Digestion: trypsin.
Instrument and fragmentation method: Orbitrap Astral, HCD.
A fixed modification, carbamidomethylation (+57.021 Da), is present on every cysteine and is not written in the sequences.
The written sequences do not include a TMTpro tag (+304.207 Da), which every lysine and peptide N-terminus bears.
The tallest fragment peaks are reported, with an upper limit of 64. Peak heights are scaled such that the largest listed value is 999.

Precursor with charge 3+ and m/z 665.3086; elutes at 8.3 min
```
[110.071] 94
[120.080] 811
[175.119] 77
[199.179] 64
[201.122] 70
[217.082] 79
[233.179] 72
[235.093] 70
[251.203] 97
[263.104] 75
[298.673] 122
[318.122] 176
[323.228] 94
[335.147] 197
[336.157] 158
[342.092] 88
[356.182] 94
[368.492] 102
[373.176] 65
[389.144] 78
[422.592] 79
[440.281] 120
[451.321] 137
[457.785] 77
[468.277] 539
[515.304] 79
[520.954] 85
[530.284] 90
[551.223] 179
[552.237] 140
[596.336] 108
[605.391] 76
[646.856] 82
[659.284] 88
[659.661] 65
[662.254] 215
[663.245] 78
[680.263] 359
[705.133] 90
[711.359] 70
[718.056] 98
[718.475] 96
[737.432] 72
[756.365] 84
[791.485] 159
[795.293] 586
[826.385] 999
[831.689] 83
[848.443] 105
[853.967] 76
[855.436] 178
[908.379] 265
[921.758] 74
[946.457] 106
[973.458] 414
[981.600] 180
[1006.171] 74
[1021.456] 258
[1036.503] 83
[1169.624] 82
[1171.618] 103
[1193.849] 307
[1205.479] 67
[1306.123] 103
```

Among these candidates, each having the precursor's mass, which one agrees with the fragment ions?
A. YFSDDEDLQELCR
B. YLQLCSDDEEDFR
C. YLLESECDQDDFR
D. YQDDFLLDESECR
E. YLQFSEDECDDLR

Candidate D. Ion types: b and y; matched: 3 for A, 2 for B, 3 for C, 12 for D and 2 for E.

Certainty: 0.99
Assignments:
m/z 120.080: imm. F
m/z 175.119: y1
m/z 217.082: int(ES)
m/z 263.104: int(DF)
m/z 318.122: y2-NH3
m/z 335.147: y2
m/z 389.144: y6-H2O 2+
m/z 440.281: a1
m/z 468.277: b1
m/z 551.223: y4
m/z 596.336: b2
m/z 662.254: y5-H2O
m/z 663.245: y5-NH3
m/z 680.263: y5
m/z 711.359: b3
m/z 795.293: y6
m/z 826.385: b4
m/z 908.379: y7
m/z 973.458: b5
m/z 1021.456: y8